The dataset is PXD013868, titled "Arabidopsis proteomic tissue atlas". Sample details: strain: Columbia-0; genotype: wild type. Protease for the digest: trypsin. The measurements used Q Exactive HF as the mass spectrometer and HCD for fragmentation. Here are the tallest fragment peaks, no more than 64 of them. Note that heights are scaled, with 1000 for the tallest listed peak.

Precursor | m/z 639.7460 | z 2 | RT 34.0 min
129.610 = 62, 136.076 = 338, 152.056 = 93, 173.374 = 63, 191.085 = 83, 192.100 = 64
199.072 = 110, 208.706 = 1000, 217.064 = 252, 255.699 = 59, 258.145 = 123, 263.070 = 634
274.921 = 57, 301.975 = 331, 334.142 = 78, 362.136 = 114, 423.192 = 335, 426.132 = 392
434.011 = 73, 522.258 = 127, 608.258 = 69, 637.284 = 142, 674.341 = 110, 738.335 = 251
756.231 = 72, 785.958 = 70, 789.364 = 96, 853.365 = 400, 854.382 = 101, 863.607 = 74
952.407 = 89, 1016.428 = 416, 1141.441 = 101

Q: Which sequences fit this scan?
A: M[Oxidation]DYDTDVM[Oxidation]EK, 99%

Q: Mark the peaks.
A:
- 423.192: y3
- 522.258: y4
- 637.284: y5
- 738.335: y6
- 853.365: y7
- 1016.428: y8
- 263.070: b2
- 426.132: b3
- 258.145: y2-18
- 674.341: y6-64
- 789.364: y7-64
- 199.072: b2-64
- 362.136: b3-64
- 136.076: imm(Y)

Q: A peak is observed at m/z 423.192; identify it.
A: You are looking at y3 at m/z 423.192, which corresponds to the last 3 residues (MEK), charge 1+.

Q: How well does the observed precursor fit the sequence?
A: Against the calculated m/z of 639.7469, the error is -1.3 ppm.

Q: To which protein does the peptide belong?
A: (thale cress) hypothetical protein (AT9943_LOCUS5496, A0A7G2E7B3), residues 809 to 818; it is shared, with other genes numbering 3.

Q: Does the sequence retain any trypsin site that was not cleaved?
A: No.